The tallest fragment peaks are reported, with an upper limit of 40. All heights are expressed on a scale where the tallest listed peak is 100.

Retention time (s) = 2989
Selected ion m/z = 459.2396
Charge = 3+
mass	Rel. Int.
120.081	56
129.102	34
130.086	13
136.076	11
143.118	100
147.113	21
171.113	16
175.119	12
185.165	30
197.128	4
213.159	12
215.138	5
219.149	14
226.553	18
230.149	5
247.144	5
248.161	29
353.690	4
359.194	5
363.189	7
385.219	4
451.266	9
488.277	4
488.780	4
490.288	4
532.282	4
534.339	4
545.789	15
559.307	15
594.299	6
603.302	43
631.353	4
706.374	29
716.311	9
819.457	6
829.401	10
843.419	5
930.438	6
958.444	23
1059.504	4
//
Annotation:
* 147.113 = y1
* 248.161 = y2
* 490.288 = y4
* 488.277 = y8^2
* 545.789 = y9^2
* 603.302 = y10^2
* 171.113 = b2
* 129.102 = y1-H2O
* 130.086 = y1-NH3
* 230.149 = y2-H2O
* 359.194 = y3-H2O
* 594.299 = y10-H2O^2
* 143.118 = a2
* 385.219 = DRL internal
* 488.780 = y8^2+i
Putative peptide: GLDDRLSELETK
Match confidence: 99%
Monoisotopic mass: 1374.6991 Da; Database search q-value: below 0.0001

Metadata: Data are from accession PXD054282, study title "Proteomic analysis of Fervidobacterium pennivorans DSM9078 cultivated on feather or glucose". The sample was sourced from Fervidobacterium pennivorans DSM 9078. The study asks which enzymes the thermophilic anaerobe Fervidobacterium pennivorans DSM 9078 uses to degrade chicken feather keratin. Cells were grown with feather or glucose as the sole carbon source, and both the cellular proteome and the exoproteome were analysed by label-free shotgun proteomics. Conditions of this sample: strain: DSM 9078; genome: CP003260. Digestion was done with trypsin. The instrument used was Orbitrap Exploris 480.